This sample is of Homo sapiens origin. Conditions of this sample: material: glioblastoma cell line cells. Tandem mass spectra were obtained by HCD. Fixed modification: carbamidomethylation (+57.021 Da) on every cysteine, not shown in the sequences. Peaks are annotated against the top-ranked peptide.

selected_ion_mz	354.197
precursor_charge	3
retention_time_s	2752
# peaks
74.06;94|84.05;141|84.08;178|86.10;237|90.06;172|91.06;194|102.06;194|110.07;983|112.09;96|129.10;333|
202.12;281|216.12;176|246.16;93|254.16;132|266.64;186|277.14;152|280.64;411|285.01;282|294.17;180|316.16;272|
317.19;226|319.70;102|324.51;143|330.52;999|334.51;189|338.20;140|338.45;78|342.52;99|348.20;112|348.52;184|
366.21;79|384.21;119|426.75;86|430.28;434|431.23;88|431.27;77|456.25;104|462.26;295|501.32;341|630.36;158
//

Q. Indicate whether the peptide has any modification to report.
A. No modifications to list.

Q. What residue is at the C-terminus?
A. Alanine, symbol A.

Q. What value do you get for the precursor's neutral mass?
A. Taking the proton mass 1.00728 off the m/z and then multiplying by 3 gives 1059.569 Da.

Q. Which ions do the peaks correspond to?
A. y1 (90.06), y2 (246.16), y3 (317.19), y4 (430.28), y5 (501.32), y6 (630.36), y7++ (384.21), y8++ (462.26), b2 (294.17), b3 (431.23), b3++ (216.12), b4++ (280.64), b5++ (316.16), b2-NH3 (277.14), parent-H2O+++ (348.20), parent-NH3+++ (348.52), imm. E-H2O (84.05), imm. L/I (86.10), imm. E (102.06), imm. H (110.07), imm. R-NH3 (112.09)

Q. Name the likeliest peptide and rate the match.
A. HRHEALARA, high, 99%

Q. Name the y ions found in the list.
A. y1, y2, y3, y4, y5, y6, y7 and y8.

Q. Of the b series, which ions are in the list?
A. b2, b3, b4 and b5.

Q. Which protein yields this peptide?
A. DNA methyltransferase 1-associated protein 1 (DMAP1, Q9NPF5), residues 393 to 401.